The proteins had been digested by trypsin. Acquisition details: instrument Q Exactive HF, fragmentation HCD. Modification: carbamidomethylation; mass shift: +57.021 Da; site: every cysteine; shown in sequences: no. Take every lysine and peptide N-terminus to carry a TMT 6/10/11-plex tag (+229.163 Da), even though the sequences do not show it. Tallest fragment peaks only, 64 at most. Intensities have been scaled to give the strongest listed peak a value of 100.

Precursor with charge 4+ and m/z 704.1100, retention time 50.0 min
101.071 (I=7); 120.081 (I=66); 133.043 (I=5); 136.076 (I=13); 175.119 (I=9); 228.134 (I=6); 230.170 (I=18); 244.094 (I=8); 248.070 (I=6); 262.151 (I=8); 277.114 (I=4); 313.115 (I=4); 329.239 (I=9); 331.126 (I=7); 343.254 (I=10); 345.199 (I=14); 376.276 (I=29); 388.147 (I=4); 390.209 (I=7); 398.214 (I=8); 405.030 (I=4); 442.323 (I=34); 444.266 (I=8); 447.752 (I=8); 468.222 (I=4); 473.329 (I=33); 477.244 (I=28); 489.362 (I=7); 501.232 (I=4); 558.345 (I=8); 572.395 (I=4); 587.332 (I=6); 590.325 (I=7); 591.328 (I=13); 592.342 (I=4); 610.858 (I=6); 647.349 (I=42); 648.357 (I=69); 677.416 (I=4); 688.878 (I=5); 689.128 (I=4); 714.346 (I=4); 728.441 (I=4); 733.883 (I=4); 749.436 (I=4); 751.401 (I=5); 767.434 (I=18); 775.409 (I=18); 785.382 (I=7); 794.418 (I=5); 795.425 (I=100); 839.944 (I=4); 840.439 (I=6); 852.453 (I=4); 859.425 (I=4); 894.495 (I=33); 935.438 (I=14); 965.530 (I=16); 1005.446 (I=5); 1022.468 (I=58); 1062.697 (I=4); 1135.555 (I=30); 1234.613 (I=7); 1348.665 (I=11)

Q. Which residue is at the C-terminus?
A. Residue: arginine (R).

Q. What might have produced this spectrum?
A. DVFGFVAGSDQLNVISCQGLSQSR
Probability correct: 99%

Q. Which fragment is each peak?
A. 795.425 b5, 648.357 b4, 120.081 imm(F), 1022.468 y9, 647.349 y6, 894.495 b6, 1135.555 y10, 477.244 y4, 767.434 a5, 775.409 y7, 230.170 intact tag, 965.530 b7, 935.438 y8, 345.199 b1, 1348.665 y12, 175.119 y1, 244.094 internal-DQ, 262.151 y2, 444.266 b2, 1234.613 y11, 101.071 imm(Q), 590.325 y5, 390.209 y3, 331.126 internal-SDQ, 228.134 internal-LN, 248.070 internal-SC, 1005.446 y9-NH3, 133.043 imm(C(cam)), 313.115 internal-SDQ-H2O, 388.147 internal-GSDQ, 468.222 y8^2+

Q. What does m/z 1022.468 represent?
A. That's y9 at m/z 1022.468, in other words the last 9 residues (SCQGLSQSR), charge 1+.